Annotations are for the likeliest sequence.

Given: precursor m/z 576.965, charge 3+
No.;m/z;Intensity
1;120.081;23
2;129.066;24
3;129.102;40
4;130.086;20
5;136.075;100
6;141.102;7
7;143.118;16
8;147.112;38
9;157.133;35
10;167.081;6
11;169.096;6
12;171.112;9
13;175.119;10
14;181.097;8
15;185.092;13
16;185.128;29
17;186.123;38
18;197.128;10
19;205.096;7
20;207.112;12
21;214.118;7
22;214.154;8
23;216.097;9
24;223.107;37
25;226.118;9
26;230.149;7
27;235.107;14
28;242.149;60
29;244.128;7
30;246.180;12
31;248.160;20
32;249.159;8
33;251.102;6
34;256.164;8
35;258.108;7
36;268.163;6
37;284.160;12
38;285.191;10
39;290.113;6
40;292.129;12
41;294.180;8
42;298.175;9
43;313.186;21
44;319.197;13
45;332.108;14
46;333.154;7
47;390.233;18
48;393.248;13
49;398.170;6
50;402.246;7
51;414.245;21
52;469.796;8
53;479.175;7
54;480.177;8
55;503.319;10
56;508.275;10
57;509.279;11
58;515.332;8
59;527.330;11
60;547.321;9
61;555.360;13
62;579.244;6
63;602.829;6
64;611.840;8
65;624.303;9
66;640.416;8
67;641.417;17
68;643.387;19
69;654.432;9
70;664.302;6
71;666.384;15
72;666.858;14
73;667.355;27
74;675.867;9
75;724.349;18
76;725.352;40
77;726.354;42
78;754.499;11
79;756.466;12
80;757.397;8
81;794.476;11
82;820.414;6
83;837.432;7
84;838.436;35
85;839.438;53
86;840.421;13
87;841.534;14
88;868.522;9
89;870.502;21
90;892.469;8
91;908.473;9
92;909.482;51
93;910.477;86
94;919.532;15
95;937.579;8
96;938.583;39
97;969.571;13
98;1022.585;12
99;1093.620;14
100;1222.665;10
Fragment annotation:
- 129.066: b(2)
- 129.102: y(1)-H2O
- 130.086: y(1)-NH3
- 136.075: Y immonium
- 147.112: y(1)
- 216.097: b(3)
- 226.118: int AAT-H2O
- 230.149: y(2)-H2O
- 244.128: int AAT
- 248.160: y(2)
- 256.164: int LAA
- 319.197: y(3)
- 390.233: y(4)
- 503.319: y(5)
- 547.321: y(10)(2+)
- 602.829: y(11)-H2O(2+)
- 611.840: y(11)(2+)
- 666.384: y(6)
- 666.858: y(12)-H2O(2+)
- 667.355: y(12)-NH3(2+)
- 675.867: y(12)(2+)
- 757.397: y(13)(2+)
- 794.476: y(7)
- 820.414: y(15)-H2O(2+)
- 892.469: y(8)-NH3
- 1022.585: y(9)
- 1093.620: y(10)
- 1222.665: y(11)
Best candidate: AGSYQEAIDKYLAATK - 99%
Modifications: none; Theoretical neutral mass: 1727.8730 Da; Intensity explained: 29%; Bond coverage: 13 of 15; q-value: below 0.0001; Protein's organism: Phaeodactylum tricornutum; Order taken from the database: A1-G2, I8-D9

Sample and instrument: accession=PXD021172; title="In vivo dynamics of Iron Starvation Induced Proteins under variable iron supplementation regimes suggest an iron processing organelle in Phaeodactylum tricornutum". Sample origin: Phaeodactylum tricornutum. The sample: material: cells. Peptides were produced with trypsin as the protease. Mass spectrometer used: Q Exactive Plus.